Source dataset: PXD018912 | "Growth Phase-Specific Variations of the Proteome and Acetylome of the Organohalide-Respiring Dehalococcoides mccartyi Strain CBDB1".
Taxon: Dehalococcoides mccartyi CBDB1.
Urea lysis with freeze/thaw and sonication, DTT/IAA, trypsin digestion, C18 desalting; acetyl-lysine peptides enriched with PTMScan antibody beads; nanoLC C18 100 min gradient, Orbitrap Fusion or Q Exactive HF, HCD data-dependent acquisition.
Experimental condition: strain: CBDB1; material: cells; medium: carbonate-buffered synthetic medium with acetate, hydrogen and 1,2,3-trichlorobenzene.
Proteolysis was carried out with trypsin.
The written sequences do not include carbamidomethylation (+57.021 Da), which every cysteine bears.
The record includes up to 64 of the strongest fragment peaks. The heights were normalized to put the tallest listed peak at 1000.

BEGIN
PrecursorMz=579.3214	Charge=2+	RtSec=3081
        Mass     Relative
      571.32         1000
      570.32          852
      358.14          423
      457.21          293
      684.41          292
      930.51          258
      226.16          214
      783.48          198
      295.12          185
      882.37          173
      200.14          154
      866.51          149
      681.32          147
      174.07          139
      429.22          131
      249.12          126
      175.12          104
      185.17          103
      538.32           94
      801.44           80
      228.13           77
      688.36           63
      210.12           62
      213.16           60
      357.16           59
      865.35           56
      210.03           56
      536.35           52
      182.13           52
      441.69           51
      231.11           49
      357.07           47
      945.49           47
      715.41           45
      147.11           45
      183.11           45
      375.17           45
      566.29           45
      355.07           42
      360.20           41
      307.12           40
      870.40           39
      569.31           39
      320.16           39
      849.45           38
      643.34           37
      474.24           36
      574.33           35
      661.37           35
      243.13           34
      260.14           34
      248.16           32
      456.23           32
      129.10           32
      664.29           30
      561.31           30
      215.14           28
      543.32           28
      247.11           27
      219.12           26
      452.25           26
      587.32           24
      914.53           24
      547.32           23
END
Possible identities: {"QVM[Oxidation]VIPIADR": "99%"}
Modified residues: oxidation on M3 | Elemental formula: C50H88N14O15S | Calculated mass: 1156.6274 Da | Share of listed intensity explained: 63% | Bonds covered: 5 of 9 | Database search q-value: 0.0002 | From protein: Threonine--tRNA ligase (thrS, Q3ZXB5) | Organism: Dehalococcoides mccartyi | Measured neutral mass: 1156.628 Da | Residues whose order the peaks leave open: Q1-V2, P6-D9
Fragment annotation:
* 175.12 = y1
* 185.17 = internal-VI-CO
* 200.14 = a2
* 210.12 = b2-H2O
* 213.16 = internal-VI
* 219.12 = internal-VM[Oxidation]-CO
* 228.13 = b2
* 247.11 = internal-VM[Oxidation]
* 357.16 = b3-H2O
* 358.14 = b3-NH3
* 360.20 = internal-M[Oxidation]VI
* 375.17 = b3
* 456.23 = b4-H2O
* 457.21 = b4-NH3
* 474.24 = b4
* 547.32 = prec-CH4SO++
* 569.31 = b5-H2O
* 570.32 = prec-H2O++
* 571.32 = y5
* 587.32 = b5
* 684.41 = y6
* 783.48 = y7
* 866.51 = y8-CH4SO
* 930.51 = y8